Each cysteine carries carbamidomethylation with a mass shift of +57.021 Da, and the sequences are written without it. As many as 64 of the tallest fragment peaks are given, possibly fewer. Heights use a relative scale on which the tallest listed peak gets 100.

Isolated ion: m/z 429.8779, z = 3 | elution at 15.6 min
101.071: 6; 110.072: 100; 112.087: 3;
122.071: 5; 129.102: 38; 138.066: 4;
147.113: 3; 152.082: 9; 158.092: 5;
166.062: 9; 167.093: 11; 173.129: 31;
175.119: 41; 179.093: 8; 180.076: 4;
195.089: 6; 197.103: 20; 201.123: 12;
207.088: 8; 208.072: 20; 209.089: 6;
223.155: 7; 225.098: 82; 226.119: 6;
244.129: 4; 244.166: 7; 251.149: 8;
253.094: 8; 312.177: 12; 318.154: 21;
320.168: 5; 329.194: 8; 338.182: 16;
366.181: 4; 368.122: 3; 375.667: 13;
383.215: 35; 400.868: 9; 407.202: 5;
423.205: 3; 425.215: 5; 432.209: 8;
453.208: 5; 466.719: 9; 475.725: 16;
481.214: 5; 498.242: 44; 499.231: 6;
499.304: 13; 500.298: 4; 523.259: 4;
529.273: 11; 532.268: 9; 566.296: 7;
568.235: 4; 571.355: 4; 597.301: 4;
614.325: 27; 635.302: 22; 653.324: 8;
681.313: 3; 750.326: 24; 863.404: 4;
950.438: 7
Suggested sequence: SHLSIDHDAHR
Certainty: near certain
Other possibilities: none
PTMs: none
Elemental formula: C53H82N20O18
Calculated mass: 1286.6116 Da
Precursor mass error: +0.2 ppm
Explained intensity: 72%
Protein match: DNA-binding response regulator (resD, A0A0D7XQF7)
Protein positions: 143-153
Taxon: Bacillus amyloliquefaciens
Observed mass: 1286.612 Da
Order not shown by the fragments: none
Annotation:
y1: 175.12
y2: 312.18
y3: 383.22
y4: 498.24
y5: 635.30
y5^2: 318.15
y6: 750.33
y6^2: 375.67
y7: 863.40
y7^2: 432.21
y8: 950.44
y8^2: 475.73
y9^2: 532.27
y10^3: 400.87
b2: 225.10
b3: 338.18
b4: 425.22
b6: 653.32
b8^2: 453.21
y1-17: 158.09
y4-17: 481.21
y7-18^2: 423.21
y8-18^2: 466.72
y9-18^2: 523.26
b2-18: 207.09
b3-18: 320.17
b4-18: 407.20
a2: 197.10
int. LS-28: 173.13
int. LS: 201.12
int. HL-28: 223.16
int. HL: 251.15
int. DH: 253.09
int. DHD: 368.12
imm(H): 110.07
imm(R-17): 112.09

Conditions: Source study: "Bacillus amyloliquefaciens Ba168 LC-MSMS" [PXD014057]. In terms of species, the sample is from Bacillus amyloliquefaciens. The sample: strain: Ba168 (CGMCC 6462); material: culture supernatant proteins; medium: inorganic nitrogen medium (glucose, ammonium sulfate); time: 72 h; extract: ammonium sulfate precipitate, tryptic digest. Enzyme used for proteolysis: trypsin. The instrument was Q Exactive.